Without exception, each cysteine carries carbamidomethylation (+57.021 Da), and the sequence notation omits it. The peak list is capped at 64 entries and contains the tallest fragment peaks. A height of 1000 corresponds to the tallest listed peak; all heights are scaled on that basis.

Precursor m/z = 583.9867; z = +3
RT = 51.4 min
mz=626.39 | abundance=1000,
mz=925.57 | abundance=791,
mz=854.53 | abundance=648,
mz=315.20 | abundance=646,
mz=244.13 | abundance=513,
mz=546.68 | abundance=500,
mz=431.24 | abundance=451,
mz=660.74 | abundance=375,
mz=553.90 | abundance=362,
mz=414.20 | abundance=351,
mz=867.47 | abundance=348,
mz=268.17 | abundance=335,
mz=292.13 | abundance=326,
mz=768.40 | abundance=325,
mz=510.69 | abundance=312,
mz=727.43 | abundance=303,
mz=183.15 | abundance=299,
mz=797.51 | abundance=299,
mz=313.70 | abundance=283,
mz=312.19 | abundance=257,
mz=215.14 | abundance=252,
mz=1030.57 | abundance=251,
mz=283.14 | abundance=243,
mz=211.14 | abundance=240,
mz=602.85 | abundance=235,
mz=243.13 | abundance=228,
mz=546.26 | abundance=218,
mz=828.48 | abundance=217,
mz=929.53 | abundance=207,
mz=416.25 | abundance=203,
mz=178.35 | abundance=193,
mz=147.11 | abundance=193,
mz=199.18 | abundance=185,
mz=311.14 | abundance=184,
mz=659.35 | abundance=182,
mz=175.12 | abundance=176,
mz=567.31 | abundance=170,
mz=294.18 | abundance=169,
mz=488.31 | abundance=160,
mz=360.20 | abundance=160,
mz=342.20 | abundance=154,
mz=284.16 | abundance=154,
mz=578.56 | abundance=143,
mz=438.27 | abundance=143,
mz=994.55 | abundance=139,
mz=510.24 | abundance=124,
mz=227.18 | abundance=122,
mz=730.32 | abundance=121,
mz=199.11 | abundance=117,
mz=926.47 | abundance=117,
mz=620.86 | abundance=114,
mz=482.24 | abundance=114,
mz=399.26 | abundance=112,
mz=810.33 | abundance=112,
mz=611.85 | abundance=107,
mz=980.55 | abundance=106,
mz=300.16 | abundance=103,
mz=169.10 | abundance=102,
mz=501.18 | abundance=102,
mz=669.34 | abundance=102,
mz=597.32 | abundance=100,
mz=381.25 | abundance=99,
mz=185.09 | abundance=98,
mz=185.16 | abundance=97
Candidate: GAYFAPLTTTTPLTPAK - high, 99%
Mods: none | Formula: C82H128N18O24 | Mass error: +1.9 ppm | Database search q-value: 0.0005 | Residues whose order the peaks leave open: G1-Y3, F4-A5, P6-L7, P12-L13, P15-A16
Marked peaks:
* 626.39 = y6
* 315.20 = y3
* 292.13 = b3
* 727.43 = y7
* 313.70 = y6^2
* 312.19 = internal PLT
* 1030.57 = y10
* 828.48 = y8
* 929.53 = y9
* 416.25 = y4
* 147.11 = y1
* 294.18 = internal PLT-18
* 510.24 = b5
* 620.86 = y12^2
* 482.24 = a5
* 611.85 = y12-18^2
* 300.16 = internal TTP

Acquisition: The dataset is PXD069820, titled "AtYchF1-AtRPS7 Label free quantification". Origin (species): Arabidopsis thaliana. Label-free proteomics of Arabidopsis seedlings overexpressing AtYchF1 or AtRPS7 in their respective knockdown mutant backgrounds. Lines expressing interaction-deficient mutant forms are included to assess the functional significance of the YchF1–RPS7 interaction, with Columbia wild type as a control. Sample details: material: whole seedlings; time: 11 days old. Digest: trypsin. How were the spectra acquired? On Orbitrap Fusion Lumos, using HCD.